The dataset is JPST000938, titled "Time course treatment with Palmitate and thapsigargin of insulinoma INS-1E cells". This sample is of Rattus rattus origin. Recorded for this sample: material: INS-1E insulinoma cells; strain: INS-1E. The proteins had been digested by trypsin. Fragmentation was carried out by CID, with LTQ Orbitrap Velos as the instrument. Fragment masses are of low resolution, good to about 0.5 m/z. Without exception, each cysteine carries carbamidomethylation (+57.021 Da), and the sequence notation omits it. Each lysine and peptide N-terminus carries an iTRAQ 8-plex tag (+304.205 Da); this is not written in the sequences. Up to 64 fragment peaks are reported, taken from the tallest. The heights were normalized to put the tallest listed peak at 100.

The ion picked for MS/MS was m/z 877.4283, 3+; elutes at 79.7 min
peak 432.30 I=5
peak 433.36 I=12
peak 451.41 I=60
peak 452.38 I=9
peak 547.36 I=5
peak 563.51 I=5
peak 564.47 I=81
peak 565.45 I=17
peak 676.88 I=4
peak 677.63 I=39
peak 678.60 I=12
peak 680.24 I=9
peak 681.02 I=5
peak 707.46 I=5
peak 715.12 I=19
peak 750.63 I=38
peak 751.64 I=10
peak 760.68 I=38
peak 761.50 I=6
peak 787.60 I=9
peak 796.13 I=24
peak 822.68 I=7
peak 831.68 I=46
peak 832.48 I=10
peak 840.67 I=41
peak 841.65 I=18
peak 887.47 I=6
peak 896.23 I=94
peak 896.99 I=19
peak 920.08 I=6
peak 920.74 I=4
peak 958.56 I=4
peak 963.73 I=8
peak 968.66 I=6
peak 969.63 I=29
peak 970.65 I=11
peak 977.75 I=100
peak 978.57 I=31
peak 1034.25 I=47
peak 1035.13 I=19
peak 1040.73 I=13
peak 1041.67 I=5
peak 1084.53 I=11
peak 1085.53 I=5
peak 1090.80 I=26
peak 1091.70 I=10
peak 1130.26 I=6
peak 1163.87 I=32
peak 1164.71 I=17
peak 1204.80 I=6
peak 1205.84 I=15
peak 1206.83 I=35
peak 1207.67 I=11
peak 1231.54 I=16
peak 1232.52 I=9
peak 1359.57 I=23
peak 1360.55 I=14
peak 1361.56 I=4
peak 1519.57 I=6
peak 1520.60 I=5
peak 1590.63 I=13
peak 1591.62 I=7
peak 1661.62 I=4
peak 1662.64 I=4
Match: QNCFDDFQCAAEYLIK
Posterior probability: 99%
Error: -5.1 ppm
Intensity explained: 70%
Bond coverage: 13 of 15
Neutral mass: 2629.263 Da
Residues the ladder does not order: F4-D6
Peak labels: 433.36 [b1], 451.41 [y1], 452.38 [y1 iso1], 547.36 [b2], 564.47 [y2], 565.45 [y2 iso1], 677.63 [y3], 678.60 [y3 iso1], 680.24 [b8++], 707.46 [b3], 760.68 [b9++], 796.13 [b10++], 831.68 [y11++ or b11++], 840.67 [y4], 841.65 [y4 iso1], 896.23 [b12++], 968.66 [b13-H2O++], 969.63 [y5 or b5], 977.75 [b13++], 1034.25 [b14++], 1040.73 [y6], 1041.67 [y6 iso1], 1084.53 [b6], 1085.53 [b6 iso1], 1090.80 [b15++ or y15-H2O++], 1231.54 [b7], 1232.52 [b7 iso1], 1359.57 [b8], 1360.55 [b8 iso1], 1519.57 [b9], 1520.60 [b9 iso1], 1590.63 [b10], 1591.62 [b10 iso1], 1661.62 [b11], 1662.64 [b11 iso1]